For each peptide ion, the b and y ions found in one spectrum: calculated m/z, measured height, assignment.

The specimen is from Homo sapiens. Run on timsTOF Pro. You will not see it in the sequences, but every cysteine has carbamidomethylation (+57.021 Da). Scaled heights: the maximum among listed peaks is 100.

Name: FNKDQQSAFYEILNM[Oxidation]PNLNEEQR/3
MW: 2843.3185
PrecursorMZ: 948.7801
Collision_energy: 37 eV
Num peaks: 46
303.178 36 y2
390.214 34 b3
432.220 37 y3
460.217 32 b8^2
500.246 37 y8^2
505.241 20 b4
561.263 17 y4
573.764 60 y9^2
615.283 21 b10^2
630.786 64 y10^2
633.299 21 b5
675.306 45 y5
679.804 93 b11^2
687.328 52 y11^2
736.346 34 b12^2
743.870 57 y12^2
761.358 29 b6
788.390 28 y6
792.888 35 b13^2
808.391 35 y13^2
848.390 19 b7
849.910 53 b14^2
889.923 45 y14^2
902.433 22 y7
919.427 21 b8
923.427 69 b15^2
963.457 32 y15^2
998.975 15 y16^2
999.485 100 y8
1028.975 18 b17^2
1042.491 20 y17^2
1066.495 26 b9
1085.517 22 b18^2
1106.521 26 y18^2
1142.539 20 b19^2
1146.521 54 y9
1170.550 3 y19^2
1207.060 31 b20^2
1229.559 3 b10
1260.564 24 y10
1271.581 35 b21^2
1358.601 29 b11
1373.648 12 y11
1471.685 22 b12
1486.732 11 y12
1584.769 26 b13

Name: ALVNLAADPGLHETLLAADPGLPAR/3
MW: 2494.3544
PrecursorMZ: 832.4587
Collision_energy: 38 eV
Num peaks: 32
284.197 47 b3
343.209 34 y3
398.240 28 b4
434.238 42 y9^2
490.780 29 y10^2
511.324 47 b5
513.314 48 y5
582.361 30 b6
610.367 100 y6
653.398 37 b7
725.394 38 y7
730.896 36 y14^2
758.412 19 b15^2
768.425 17 b8
787.438 33 y15^2
796.431 21 y8
814.954 35 b16^2
815.949 39 y16^2
864.476 50 y17^2
865.478 44 b9
867.468 50 y9
921.989 24 y18^2
922.499 34 b10
943.505 47 b19^2
957.508 17 y19^2
980.552 23 y10
993.026 30 y20^2
1049.568 27 y21^2
1093.636 16 y11
1106.590 26 y22^2
1125.610 53 b23^2
1323.727 27 y13

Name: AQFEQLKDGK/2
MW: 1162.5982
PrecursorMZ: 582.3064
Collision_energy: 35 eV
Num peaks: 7
204.134 100 y2
447.256 73 y4
476.214 38 b4
560.340 15 y5
688.399 45 y6
817.441 42 y7
964.510 56 y8